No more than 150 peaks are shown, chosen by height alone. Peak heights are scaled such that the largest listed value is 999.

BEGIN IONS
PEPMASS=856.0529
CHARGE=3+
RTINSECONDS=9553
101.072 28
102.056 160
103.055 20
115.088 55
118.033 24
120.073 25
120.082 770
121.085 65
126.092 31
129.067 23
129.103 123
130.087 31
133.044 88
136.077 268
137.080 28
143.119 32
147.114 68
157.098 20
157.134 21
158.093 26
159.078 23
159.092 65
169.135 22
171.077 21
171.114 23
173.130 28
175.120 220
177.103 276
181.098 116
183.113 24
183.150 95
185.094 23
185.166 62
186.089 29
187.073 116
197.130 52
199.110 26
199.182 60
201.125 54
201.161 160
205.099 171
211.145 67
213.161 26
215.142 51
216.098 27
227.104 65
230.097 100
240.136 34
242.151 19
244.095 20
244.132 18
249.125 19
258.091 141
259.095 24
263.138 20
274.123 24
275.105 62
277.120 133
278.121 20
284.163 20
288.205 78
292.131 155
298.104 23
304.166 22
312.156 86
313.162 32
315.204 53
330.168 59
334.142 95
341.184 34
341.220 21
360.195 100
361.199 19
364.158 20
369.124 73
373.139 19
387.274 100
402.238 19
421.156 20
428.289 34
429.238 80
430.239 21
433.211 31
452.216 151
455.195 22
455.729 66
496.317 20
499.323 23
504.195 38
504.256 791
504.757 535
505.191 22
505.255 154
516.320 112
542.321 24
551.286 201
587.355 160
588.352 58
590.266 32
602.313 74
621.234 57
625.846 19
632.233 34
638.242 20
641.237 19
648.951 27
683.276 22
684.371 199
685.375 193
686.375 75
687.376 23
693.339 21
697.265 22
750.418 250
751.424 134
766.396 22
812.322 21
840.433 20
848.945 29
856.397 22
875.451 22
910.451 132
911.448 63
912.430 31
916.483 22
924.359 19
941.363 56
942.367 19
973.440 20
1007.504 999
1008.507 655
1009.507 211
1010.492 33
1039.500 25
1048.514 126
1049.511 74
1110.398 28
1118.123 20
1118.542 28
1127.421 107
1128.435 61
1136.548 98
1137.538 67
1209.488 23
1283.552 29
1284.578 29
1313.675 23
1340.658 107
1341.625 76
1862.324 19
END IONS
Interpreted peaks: y1 175.120 | y2 288.205 | y3 387.274 | y4 516.320 | y5 587.355 | y6 750.418 | y7 910.451 | y7^2 455.729 | y8 1007.504 | y8^2 504.256 | y9 1136.548 | b2 292.131 | b3 455.195 | b7 812.322 | b8 941.363 | y1-NH3 158.093 | y9-H2O 1118.542 | b2-H2O 274.123 | b2-NH3 275.105 | b10-NH3 1110.398 | internal VG-CO 129.103 | internal VG 157.098 | internal EG-CO 159.078 | internal GF-CO 177.103 | internal VL-CO 185.166 | internal EG 187.073 | internal EP-CO 199.110 | internal GF 205.099 | internal VL 213.161 | internal N(deam)Q-CO 216.098 | internal EP 227.104 | internal PC(cam)-CO 230.097 | internal N(deam)Q 244.095 | internal FE-CO 249.125 | internal PC(cam) 258.091 | internal FE 277.120 | internal VGF 304.166 | internal GFE 334.142 | internal N(deam)QE 373.139 | internal PC(cam)Y 421.156 | internal EVGF 433.211 | internal PC(cam)YAE 621.234 | imm. Q 101.072 | imm. E 102.056 | imm. F 120.082 | imm. C(cam) 133.044 | imm. Y 136.077 | imm. F isotope 121.085 | imm. Y isotope 137.080 | internal PC(cam) isotope 259.095 | internal FE isotope 278.121 | y8^2 isotope 504.757 | y8^2 2nd isotope 505.255 | y6 isotope 751.424 | y7 isotope 911.448 | b8 isotope 942.367 | y8 isotope 1008.507 | y8 2nd isotope 1009.507
Peptide: YQYGGN(deam)QEGEVGFEPC(cam)YAEVLR
Assignment confidence: 0.60
Not ruled out: YQYGGNQ(deam)EGEVGFEPC(cam)YAEVLR (confidence 0.40)
The peaks do not settle the modification site.
Source protein: Nucleoside diphosphate phosphatase ENTPD5 (ENTPD5, O75356) | Location: 288-309 | Species: Homo sapiens

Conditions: Origin (species): Homo sapiens. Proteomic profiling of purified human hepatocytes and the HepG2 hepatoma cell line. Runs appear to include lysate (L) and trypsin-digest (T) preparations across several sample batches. Sample conditions: method: Q Exactive, LC-MS/MS. Protein cleavage by trypsin. Peptides were fragmented with HCD.